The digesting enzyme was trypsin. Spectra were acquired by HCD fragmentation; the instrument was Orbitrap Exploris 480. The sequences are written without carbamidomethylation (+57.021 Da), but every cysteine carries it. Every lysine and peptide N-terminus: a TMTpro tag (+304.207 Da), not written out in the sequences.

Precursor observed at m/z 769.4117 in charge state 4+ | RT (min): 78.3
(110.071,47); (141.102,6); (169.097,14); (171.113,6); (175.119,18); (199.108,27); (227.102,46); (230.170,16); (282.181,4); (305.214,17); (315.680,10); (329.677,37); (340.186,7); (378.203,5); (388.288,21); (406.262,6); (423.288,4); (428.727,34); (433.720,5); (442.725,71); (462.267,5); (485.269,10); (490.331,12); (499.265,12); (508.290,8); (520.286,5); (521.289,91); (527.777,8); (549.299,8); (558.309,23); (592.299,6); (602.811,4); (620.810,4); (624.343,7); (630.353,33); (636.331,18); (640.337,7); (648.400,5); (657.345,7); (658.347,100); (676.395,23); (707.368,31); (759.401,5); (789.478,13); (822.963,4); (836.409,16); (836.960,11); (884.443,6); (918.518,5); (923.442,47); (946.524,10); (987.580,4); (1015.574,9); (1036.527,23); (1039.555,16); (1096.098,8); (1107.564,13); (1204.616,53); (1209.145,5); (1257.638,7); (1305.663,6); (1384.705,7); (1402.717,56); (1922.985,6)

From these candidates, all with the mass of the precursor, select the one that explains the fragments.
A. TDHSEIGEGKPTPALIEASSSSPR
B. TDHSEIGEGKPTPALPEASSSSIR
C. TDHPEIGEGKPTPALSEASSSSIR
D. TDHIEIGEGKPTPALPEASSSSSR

TDHPEIGEGKPTPALSEASSSSIR, labeled C.

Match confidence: 0.99
Assignments: H immonium at 110.071; int. PA-CO at 141.102; int. PA at 169.097; int. IG at 171.113; y1 at 175.119; int. PT at 199.108; int. PE at 227.102; int. PAL at 282.181; cleaved tag at 305.214; b3 2+ at 329.677; int. PEI at 340.186; b4 2+ at 378.203; b1 at 406.262; b5-H2O 2+ at 433.720; b5 2+ at 442.725; y4 at 462.267; int. GK at 490.331; b6 2+ at 499.265; b2 at 521.289; b7 2+ at 527.777; y5 at 549.299; b10 3+ at 558.309; b8 2+ at 592.299; y12 2+ at 602.811; b9 2+ at 620.810; b12 3+ at 624.343; a3 at 630.353; y6 at 636.331; b3-H2O at 640.337; b3 at 658.347; int. GEGK at 676.395; y7 at 707.368; y8 at 836.409; b10 2+ at 836.960; b5 at 884.443; y9 at 923.442; y16 2+ at 946.524; y10 at 1036.527; y18 2+ at 1039.555; y19 2+ at 1096.098; y11 at 1107.564; y12 at 1204.616; y21 2+ at 1209.145; y13 at 1305.663; y14-H2O at 1384.705; y14 at 1402.717